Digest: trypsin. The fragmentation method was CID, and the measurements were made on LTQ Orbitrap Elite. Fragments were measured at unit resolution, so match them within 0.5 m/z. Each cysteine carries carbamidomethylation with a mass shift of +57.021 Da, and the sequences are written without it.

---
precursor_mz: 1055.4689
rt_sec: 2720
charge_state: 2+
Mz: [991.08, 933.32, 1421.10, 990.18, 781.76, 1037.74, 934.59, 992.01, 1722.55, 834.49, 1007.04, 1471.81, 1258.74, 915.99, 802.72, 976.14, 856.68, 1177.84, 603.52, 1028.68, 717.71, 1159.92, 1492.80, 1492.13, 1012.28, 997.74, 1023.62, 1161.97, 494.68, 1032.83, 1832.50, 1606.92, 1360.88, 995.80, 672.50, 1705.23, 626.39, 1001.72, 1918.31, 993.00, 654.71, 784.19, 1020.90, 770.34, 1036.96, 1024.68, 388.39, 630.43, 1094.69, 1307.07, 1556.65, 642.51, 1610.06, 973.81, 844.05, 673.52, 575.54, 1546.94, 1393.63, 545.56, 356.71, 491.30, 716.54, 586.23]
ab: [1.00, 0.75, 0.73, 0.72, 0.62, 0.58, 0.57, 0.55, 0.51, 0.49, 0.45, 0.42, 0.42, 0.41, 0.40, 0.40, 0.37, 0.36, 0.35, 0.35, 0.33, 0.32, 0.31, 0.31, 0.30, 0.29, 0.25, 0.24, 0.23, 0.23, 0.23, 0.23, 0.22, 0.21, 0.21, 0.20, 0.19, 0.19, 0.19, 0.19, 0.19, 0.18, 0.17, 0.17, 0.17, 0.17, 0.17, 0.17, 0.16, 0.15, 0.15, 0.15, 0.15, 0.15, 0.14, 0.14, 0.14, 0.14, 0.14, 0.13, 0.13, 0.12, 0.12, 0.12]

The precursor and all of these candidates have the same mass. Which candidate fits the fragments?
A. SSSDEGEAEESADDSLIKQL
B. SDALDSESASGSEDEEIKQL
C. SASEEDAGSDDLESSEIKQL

Choice C, SASEEDAGSDDLESSEIKQL.

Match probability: 0.99
What each peak is: 933.32 y17++ | 1421.10 y13 | 990.18 b19++ | 834.49 b9 | 1177.84 b12 | 717.71 y6 | 1492.13 y14 | 1012.28 y19++ | 1161.97 y10 | 1606.92 y15 | 672.50 b7-H2O | 388.39 y3 | 1610.06 b16 | 1393.63 b14